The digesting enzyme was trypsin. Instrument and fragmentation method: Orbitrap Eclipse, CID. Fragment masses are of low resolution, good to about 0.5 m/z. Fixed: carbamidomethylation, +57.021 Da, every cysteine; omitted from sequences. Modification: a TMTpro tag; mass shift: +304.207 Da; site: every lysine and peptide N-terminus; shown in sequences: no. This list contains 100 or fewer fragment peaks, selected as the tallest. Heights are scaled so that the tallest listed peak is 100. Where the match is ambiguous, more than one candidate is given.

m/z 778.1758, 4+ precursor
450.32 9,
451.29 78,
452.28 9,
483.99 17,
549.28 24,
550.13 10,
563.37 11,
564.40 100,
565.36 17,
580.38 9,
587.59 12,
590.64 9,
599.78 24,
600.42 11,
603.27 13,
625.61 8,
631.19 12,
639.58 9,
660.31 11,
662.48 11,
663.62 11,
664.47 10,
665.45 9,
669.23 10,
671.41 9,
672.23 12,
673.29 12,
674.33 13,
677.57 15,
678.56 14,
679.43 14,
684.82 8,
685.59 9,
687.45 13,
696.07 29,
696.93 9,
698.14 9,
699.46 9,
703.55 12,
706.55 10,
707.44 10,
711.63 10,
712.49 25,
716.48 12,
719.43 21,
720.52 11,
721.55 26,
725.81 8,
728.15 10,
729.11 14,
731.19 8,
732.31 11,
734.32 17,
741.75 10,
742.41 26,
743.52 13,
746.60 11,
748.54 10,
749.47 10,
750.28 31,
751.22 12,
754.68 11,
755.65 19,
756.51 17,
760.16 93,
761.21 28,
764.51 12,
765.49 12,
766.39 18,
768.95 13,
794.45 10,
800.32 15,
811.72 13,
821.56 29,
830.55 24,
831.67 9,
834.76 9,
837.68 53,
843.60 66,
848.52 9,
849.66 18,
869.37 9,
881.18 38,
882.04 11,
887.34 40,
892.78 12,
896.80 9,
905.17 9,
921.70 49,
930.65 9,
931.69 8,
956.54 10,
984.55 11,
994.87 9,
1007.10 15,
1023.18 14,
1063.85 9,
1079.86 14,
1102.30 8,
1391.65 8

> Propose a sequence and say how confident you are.
GEPPLSVLTQDSMTVEDVETLIK
Confidence: near certain, 99%

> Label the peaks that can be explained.
451.29 is y1, 564.40 is y2, 677.57 is y3, 892.78 is y13^2, 1007.10 is y15^2, 1063.85 is y16^2, 984.55 is b7, 721.55 is b11^2, 830.55 is b13^2, 881.18 is b14^2, 930.65 is b15^2, 1102.30 is b18^2, 921.70 is b15-H2O^2, 956.54 is y14^2 or a7, 452.28 is y1+i, 565.36 is y2+i

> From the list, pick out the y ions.
y1, y2, y3, y13, y15 and y16.

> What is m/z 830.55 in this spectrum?
The ion b13^2 gives the peak at m/z 830.55; it corresponds to the first 13 residues (GEPPLSVLTQDSM), charge 2+.